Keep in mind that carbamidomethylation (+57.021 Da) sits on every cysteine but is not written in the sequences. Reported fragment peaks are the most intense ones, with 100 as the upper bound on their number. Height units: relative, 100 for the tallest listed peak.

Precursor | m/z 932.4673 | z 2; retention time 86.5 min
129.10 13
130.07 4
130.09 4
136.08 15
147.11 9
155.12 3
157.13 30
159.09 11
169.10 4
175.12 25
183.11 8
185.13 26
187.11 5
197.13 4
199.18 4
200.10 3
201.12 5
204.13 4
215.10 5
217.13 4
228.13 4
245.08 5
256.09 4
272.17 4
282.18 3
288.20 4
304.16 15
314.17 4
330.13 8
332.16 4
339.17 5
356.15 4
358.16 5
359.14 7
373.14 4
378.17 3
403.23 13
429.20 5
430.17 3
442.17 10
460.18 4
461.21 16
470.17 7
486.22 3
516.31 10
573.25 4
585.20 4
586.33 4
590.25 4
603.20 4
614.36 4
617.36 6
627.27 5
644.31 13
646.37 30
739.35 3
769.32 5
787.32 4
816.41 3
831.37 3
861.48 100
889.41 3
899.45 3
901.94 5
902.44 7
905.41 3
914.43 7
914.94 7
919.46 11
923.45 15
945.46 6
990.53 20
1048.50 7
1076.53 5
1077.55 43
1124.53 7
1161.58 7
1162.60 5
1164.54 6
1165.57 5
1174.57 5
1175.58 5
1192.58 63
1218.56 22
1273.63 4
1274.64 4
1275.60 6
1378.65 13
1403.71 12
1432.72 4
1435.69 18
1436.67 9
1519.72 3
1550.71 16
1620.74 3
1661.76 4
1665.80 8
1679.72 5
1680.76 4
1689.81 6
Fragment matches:
* 175.12 = y1
* 314.17 = int LEA
* 358.16 = int DEI
* 461.21 = b3
* 590.25 = b4
* 646.37 = y6
* 816.41 = b6
* 902.44 = y9-17
* 919.46 = y9
* 923.45 = precursor-18^2
* 945.46 = b7
* 1048.50 = y10
* 1161.58 = y11
* 1218.56 = b10
* 1275.60 = b11
* 1403.71 = y13
* 1519.72 = b13
* 1665.80 = y15
* 1689.81 = b15
Candidate: (ac)-RFDEILEASDGIMVAR
Reliability: 0.80

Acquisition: Derived from Mus musculus. The study asks whether glycolipid- and galectin-driven (GL-Lect) endocytosis operates in mouse intestinal enterocytes. Galectins in jejunum enterocyte lysates were enriched with lactose beads and identified by MS. His-tagged galectin-3 bound to jejunum (versus PBS alone) was pulled down with Ni-NTA to identify its binding partners. Recorded for this sample: strain: C57BL/6; material: jejunum enterocytes. Proteolysis was carried out with trypsin. Fragmentation type: HCD.